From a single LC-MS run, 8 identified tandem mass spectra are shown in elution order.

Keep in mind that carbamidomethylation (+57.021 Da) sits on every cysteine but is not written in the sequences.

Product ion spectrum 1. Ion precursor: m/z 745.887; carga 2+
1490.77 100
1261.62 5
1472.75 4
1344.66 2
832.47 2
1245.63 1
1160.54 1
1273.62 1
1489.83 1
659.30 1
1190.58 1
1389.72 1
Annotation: 832.47 is y8, 1190.58 is y11 +DQD, 1261.62 is y12 +A, 1389.72 is y13 +K, 659.30 is b6, 1160.54 is b11, 1273.62 is b12 +L, 1344.66 is b13 +A, 1245.63 is a12, 1490.77 is prec
Likeliest peptide: TKADQDKMGNALAK, 90%
Modifications: none
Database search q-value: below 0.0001
Protein's organism: Chryseobacterium nematophagum

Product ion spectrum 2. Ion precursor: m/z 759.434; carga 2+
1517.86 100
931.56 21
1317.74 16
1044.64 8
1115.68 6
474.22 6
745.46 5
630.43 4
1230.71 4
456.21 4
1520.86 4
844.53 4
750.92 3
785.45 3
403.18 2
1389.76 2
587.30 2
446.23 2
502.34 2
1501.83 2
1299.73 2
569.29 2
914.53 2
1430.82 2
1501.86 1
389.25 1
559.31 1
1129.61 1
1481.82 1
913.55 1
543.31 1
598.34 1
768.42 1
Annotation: 389.25 is y3 +NKK, 502.34 is y4 +L, 630.43 is y5 +K, 745.46 is y6 +D, 844.53 is y7 +V, 931.56 is y8 +S, 1044.64 is y9 +I, 1115.68 is y10 +A, 1230.71 is y11 +D, 1317.74 is y12 +S, 1430.82 is y13 +L, 403.18 is b4, 474.22 is b5 +A, 587.30 is b6 +I, 1129.61 is b11, 913.55 is y8-H2O, 914.53 is y8-NH3, 1299.73 is y12-H2O, 456.21 is b5-H2O, 569.29 is b6-H2O, 446.23 is a5, 559.31 is a6, 750.92 is prec-NH3^2+, 1517.86 is prec
Likeliest peptide: SLSDAISVDKLNKK, 99%
Modifications: none
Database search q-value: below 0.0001
Protein's organism: Chryseobacterium nematophagum

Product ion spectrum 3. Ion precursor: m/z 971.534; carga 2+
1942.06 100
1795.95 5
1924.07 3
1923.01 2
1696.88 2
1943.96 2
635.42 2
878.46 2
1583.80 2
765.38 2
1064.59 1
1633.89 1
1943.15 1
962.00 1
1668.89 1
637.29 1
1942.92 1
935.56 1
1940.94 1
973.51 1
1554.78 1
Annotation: 635.42 is y5, 935.56 is y8 +GKD, 1064.59 is y9 +E, 637.29 is b6, 765.38 is b7 +K, 878.46 is b8 +L, 1583.80 is b14, 1696.88 is b15 +I, 1795.95 is b16 +V, 1668.89 is a15, 1942.06 is prec
Likeliest peptide: YSGSELKLEGKDYLIVK, 90%
Modifications: none
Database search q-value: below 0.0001
Protein's organism: Chryseobacterium nematophagum

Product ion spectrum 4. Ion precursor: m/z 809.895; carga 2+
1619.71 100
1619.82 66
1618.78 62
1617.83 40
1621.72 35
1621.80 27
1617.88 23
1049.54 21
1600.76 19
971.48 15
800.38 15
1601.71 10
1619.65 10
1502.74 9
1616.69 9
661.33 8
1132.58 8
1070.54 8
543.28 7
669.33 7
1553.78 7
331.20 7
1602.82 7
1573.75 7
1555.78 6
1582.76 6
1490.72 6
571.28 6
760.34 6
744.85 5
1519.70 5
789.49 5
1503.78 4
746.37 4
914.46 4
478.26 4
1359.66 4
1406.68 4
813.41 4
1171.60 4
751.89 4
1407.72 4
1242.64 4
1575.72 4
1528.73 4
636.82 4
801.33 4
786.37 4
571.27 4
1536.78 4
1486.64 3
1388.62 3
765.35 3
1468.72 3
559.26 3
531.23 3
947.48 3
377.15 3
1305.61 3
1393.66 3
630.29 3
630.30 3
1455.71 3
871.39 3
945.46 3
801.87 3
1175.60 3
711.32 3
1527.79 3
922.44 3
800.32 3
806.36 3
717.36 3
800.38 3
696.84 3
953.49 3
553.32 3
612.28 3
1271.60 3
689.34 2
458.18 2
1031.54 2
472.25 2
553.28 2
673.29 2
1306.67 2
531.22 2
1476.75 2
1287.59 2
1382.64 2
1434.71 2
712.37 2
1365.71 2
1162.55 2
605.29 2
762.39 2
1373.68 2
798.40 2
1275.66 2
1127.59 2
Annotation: 331.20 is y3 +PSK, 478.26 is y4 +F, 712.37 is y6 +SF, 813.41 is y7 +T, 914.46 is y8 +T, 971.48 is y9 +G, 1070.54 is y10 +V, 1171.60 is y11 +T, 1242.64 is y12 +A, 1490.72 is y14 +TM[Oxidation], 377.15 is b4, 806.36 is b9, 953.49 is y9-H2O, 531.23 is b6-H2O, 630.29 is b7-H2O, 1618.78 is prec
Likeliest peptide: AGTM[Oxidation]ATVGTTSFFPSK, 90%
Modifications: oxidation on M4
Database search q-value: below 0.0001

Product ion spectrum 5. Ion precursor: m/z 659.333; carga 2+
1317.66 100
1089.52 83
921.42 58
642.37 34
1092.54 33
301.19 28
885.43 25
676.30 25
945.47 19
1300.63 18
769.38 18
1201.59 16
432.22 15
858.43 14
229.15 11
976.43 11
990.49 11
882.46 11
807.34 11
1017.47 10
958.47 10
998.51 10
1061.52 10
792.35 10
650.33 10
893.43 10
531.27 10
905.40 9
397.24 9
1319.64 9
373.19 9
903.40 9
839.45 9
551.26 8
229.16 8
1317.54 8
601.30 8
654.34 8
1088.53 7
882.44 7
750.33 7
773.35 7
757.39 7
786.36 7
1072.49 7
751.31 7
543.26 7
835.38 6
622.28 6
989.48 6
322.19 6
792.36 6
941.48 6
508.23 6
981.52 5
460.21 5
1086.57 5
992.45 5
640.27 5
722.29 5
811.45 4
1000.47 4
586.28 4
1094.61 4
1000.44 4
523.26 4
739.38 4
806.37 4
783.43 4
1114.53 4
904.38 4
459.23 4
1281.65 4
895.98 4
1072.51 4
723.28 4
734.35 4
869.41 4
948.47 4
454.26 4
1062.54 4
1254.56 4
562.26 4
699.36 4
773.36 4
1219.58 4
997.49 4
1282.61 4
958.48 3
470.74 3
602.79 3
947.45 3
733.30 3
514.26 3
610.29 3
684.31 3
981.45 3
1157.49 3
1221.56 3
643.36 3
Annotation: 676.30 is y6, 432.22 is b4, 642.37 is b6 +PL, 757.39 is b7 +D, 1000.47 is b9 +EN, 543.26 is y5-H2O, 739.38 is b7-H2O, 869.41 is b8-NH3, 650.33 is prec-H2O^2+
Likeliest peptide: FGNLPLDENGNK, 85%
Modifications: none
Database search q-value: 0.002
Protein's organism: Chryseobacterium nematophagum

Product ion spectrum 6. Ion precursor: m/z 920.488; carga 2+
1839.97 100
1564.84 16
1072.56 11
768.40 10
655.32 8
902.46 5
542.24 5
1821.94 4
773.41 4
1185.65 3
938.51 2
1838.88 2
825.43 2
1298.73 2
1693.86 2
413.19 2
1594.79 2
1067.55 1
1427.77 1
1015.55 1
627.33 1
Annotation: 773.41 is y7, 902.46 is y8 +E, 1015.55 is y9 +I, 1072.56 is y10 +G, 1185.65 is y11 +I, 1298.73 is y12 +L, 1427.77 is y13 +E, 1564.84 is y14 +H, 413.19 is b3 +FQH, 542.24 is b4 +E, 655.32 is b5 +L, 768.40 is b6 +I, 825.43 is b7 +G, 938.51 is b8 +I, 1067.55 is b9 +E, 1594.79 is b14, 1693.86 is b15 +V, 627.33 is a5, 1839.97 is prec
Likeliest peptide: FQHELIGIEGENNLVK, 99%
Modifications: none
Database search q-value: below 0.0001
Protein's organism: Chryseobacterium nematophagum

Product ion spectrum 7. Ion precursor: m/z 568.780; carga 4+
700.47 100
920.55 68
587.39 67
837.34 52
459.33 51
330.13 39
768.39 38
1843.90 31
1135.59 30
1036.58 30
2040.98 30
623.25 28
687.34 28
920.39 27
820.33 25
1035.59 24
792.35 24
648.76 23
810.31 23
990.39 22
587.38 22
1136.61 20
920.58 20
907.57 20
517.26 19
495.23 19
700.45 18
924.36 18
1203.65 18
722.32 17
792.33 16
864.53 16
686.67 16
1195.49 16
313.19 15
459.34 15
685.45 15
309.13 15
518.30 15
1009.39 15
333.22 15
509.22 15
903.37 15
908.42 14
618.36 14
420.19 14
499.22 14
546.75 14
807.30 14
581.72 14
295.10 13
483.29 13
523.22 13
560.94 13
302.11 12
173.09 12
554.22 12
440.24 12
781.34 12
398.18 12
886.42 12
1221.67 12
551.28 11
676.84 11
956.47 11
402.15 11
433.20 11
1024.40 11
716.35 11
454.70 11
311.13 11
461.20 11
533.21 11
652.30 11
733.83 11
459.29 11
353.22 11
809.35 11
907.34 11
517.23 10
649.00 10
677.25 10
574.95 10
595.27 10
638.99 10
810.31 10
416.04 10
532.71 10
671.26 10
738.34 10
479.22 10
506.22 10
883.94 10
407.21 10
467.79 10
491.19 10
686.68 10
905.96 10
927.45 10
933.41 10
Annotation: 459.33 is y4, 587.39 is y5 +Q, 700.47 is y6 +L, 920.55 is y8 +GY, 1035.59 is y9 +D, 518.30 is y9^2+, 1221.67 is y10 +W, 768.39 is y13^2+ +AEN, 1843.90 is y16 +NGH, 686.67 is y18^3+ +DV, 330.13 is b3 +DVD, 1203.65 is y10-H2O, 2040.98 is y18-NH3, 313.19 is int(LQA), 1036.58 is y9 13C
Likeliest peptide: DVDVNGHAENWDGYLQAIKK, 99%
Modifications: none
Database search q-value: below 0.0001
Protein's organism: Chryseobacterium nematophagum

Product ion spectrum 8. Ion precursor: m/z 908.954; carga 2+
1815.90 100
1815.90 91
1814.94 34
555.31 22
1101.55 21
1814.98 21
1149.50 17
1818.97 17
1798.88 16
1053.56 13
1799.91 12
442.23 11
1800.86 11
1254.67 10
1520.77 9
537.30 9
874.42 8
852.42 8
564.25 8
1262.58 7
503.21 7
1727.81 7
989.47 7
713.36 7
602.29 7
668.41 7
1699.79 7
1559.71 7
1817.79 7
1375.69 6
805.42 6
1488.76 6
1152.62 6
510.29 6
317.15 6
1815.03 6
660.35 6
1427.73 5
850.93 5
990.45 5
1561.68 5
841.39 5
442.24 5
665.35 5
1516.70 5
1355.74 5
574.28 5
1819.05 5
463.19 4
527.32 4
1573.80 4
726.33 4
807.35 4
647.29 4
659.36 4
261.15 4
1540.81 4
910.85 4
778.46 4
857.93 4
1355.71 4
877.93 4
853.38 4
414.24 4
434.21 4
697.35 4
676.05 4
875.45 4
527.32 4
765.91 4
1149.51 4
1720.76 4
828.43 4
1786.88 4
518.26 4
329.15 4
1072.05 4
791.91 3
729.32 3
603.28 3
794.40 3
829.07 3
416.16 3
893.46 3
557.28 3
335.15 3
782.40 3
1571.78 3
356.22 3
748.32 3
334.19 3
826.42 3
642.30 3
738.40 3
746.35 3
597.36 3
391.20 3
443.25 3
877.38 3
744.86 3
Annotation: 989.47 is y8, 1149.50 is y9 +C, 1262.58 is y10 +L, 1375.69 is y11 +L, 1488.76 is y12 +L, 744.86 is y12^2+, 329.15 is b3 +AQE, 442.23 is b4 +L, 555.31 is b5 +L, 668.41 is b6 +L, 828.43 is b7 +C, 1727.81 is y14-H2O, 537.30 is b5-H2O, 527.32 is a5
Likeliest peptide: AQELLLCNNIDEAWK, 90%
Modifications: only the fixed ones
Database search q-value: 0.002

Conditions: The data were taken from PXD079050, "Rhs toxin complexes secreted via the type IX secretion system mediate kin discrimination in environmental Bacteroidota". organism=Chryseobacterium nematophagum. The sample: material: culture supernatant (secreted proteins); time: overnight culture; extract: TCA precipitation. Proteins were proteolysed with trypsin. Analysis was carried out on timsTOF HT.